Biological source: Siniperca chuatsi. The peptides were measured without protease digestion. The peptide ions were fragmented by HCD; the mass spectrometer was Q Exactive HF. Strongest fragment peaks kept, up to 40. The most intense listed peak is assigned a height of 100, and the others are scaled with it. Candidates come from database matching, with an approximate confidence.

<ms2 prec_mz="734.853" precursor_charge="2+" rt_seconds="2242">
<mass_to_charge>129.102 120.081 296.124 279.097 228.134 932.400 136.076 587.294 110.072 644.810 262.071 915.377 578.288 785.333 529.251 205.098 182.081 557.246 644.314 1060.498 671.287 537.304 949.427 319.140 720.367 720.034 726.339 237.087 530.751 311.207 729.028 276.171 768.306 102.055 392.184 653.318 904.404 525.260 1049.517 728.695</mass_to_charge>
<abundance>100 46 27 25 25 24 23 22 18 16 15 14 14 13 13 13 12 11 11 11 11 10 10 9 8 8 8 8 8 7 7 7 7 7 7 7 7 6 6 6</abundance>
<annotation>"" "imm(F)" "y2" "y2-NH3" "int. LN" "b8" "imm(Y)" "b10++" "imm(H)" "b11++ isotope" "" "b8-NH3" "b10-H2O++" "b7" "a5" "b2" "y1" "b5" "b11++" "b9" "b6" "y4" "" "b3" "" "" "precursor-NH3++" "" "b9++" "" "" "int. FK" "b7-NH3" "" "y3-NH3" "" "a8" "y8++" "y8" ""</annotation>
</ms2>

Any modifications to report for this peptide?
Modifications to report: none.

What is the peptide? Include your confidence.
#1 FGNTHNNFKLNY: 0.99

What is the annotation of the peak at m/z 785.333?
mz=785.333; ion=b7; description=the first 7 residues (FGNTHNN), charge 1+

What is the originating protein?
creatine kinase (C7ASM1), residues 3 to 14.

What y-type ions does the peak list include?
y1, y2, y4 and y8.